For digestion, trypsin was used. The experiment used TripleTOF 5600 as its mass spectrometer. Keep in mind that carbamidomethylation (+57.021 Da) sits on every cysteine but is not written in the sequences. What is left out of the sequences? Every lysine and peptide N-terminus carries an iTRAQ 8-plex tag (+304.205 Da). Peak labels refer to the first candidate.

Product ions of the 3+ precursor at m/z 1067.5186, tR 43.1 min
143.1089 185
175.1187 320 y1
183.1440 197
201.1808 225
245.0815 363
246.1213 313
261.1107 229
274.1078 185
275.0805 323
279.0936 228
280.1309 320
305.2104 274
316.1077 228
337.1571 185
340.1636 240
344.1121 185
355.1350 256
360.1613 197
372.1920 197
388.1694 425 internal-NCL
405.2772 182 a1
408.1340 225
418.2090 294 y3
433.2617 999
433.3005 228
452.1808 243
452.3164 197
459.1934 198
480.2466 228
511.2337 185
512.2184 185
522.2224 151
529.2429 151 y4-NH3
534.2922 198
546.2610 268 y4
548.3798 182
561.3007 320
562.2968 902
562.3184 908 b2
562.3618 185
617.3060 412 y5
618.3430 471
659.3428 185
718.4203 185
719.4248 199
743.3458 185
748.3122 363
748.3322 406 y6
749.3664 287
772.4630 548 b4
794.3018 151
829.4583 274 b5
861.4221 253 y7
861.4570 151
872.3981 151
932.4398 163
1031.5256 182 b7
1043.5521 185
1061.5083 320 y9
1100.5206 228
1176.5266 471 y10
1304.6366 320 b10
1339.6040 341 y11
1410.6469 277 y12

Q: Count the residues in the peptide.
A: The peptide has 26 residues.

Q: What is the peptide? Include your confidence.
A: QEPLGSDSEGVNCLAYDEAIMAQQDR, probability 99%

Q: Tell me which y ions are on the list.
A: y1, y3, y4, y5, y6, y7, y9, y10, y11 and y12.

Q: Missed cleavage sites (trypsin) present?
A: It has none.

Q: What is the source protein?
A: Ubiquitin thioesterase OTUB1 (Otub1, B2RYG6), residues 11 to 36.